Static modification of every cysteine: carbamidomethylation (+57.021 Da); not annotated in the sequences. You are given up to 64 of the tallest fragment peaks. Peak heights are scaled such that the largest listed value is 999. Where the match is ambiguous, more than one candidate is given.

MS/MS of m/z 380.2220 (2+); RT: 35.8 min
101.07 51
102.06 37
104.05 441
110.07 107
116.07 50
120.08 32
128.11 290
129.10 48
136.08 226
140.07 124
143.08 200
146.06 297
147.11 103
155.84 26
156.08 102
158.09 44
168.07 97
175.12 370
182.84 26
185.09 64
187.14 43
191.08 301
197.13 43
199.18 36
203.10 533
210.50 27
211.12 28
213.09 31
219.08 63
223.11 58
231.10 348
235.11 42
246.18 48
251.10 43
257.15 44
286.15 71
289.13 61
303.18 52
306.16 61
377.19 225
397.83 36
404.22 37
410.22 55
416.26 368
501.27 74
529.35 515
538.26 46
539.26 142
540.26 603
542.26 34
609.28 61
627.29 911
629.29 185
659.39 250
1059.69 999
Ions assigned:
y1: 175.12
y4: 416.26
y5: 529.35
b2: 231.10
y1-NH3: 158.09
b2-H2O: 213.09
a2: 203.10
Imm-E: 102.06
Plausible peptides:
1. TEIAGIR (0.90)
Elemental formula: C32H58N10O11; Calculated mass: 758.4287 Da; Precursor mass error: +1.0 ppm; From protein: IP21864p (Lrp4, B5X533); Position in protein: 148-154; Order taken from the database: T1-E2, A4-I6

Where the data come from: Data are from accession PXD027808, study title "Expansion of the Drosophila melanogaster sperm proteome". Biological source: Drosophila melanogaster. Sample conditions: strain: w1118; material: sperm from seminal vesicles; time: 7 days old; medium: cornmeal medium. Digest: trypsin. Analysis was carried out on Q Exactive.